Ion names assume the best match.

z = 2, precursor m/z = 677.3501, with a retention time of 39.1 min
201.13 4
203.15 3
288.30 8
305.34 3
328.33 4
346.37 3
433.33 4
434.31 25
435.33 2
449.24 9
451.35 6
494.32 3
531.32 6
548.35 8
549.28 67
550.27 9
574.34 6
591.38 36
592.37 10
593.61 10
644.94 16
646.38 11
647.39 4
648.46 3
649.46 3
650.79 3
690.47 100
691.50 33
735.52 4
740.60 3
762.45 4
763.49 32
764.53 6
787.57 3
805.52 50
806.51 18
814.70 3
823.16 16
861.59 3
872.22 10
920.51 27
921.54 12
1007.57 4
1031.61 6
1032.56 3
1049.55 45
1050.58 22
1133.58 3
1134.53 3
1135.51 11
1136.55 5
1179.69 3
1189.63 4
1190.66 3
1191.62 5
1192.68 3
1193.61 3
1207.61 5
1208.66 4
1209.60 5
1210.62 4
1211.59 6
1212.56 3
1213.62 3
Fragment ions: 494.32 -> y4, 591.38 -> y5, 690.47 -> y6, 805.52 -> y7, 920.51 -> y8, 434.31 -> b1, 549.28 -> b2, 763.49 -> b4, 1007.57 -> b6, 1179.69 -> b8, 574.34 -> y5-NH3, 531.32 -> b2-H2O, 646.38 -> b3-H2O, 735.52 -> a4, 435.33 -> b1 iso1, 550.27 -> b2 iso1, 592.37 -> y5 iso1, 647.39 -> b3-H2O iso1, 691.50 -> y6 iso1, 764.53 -> b4 iso1, 806.51 -> y7 iso1, 921.54 -> y8 iso1
Sequences that fit:
- (+304.21)-EDDVPFTAR - high, 99%
PTMs: an iTRAQ 8-plex tag on the N-terminus | Explained intensity: 63% | Order not shown by the fragments: T7-A8

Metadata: Sample species: Rattus rattus. The sample: material: INS-1E insulinoma cells; strain: INS-1E. Protein cleavage by trypsin. Recorded with CID fragmentation (instrument: LTQ Orbitrap Velos). Fragment m/z values are accurate only to about 0.5.